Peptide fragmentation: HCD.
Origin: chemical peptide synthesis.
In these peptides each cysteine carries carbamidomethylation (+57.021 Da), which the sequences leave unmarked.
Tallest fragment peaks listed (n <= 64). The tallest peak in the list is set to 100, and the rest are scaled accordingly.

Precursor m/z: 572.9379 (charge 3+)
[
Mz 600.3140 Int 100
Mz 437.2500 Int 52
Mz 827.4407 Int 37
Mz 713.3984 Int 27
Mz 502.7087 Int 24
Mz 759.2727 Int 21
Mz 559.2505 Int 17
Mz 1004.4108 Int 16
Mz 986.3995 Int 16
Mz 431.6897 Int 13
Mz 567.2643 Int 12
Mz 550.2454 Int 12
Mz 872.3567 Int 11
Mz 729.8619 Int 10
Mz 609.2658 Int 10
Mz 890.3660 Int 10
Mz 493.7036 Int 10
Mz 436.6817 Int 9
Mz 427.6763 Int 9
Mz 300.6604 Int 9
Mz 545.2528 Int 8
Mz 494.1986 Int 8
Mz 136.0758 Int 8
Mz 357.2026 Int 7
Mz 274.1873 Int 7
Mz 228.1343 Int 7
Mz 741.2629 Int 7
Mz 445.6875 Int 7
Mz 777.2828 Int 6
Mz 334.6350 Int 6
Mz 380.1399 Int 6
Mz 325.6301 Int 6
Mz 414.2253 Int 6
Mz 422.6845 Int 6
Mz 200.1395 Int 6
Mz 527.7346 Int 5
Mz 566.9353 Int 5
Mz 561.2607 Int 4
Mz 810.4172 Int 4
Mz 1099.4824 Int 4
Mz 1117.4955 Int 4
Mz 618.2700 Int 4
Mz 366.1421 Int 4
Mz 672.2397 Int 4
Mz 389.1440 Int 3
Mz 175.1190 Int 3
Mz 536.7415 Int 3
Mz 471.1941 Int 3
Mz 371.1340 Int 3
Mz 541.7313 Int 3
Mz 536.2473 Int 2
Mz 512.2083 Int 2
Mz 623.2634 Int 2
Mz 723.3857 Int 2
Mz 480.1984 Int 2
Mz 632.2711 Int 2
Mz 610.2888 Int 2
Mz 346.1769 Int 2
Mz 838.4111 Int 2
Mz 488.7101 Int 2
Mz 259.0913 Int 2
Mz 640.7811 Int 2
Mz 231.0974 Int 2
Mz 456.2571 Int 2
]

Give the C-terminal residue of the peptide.
It is arginine (R).

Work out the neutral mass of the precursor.
First m/z − 1.00728, then × 3: 1715.792 Da.

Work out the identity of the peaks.
y1 +R 175.1190
y2 +V 274.1873
y3 +Y 437.2500
y4 +Y 600.3140
y4^2 300.6604
y5 +I 713.3984
y5^2 357.2026
y6 +N 827.4407
y6^2 414.2253
y11^2 729.8619
b2 +EE 259.0913
b6 777.2828
b6^2 389.1440
b7 +L 890.3660
b7^2 445.6875
b8 +N 1004.4108
b8^2 502.7087
b9 +I 1117.4955
b9^2 559.2505
b10^2 +Y 640.7811
y6-17 810.4172
b4-18 512.2083
b5-18 672.2397
b6-18 759.2727
b6-18^2 380.1399
b7-18 872.3567
b7-18^2 436.6817
b8-18 986.3995
b8-18^2 493.7036
b8-17^2 494.1986
b9-18 1099.4824
b9-18^2 550.2454
b10-17^2 632.2711
a2 231.0974
precursor-18^3 566.9353
precursor-17^3 567.2643
internal LN-28 200.1395
internal LN 228.1343
Imm-Y 136.0758

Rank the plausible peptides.
EEDRCSLNIYYVR [99%]

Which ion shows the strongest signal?
For m/z 600.3140, the assignment is y4: the last 4 residues (YYVR), charge 1+.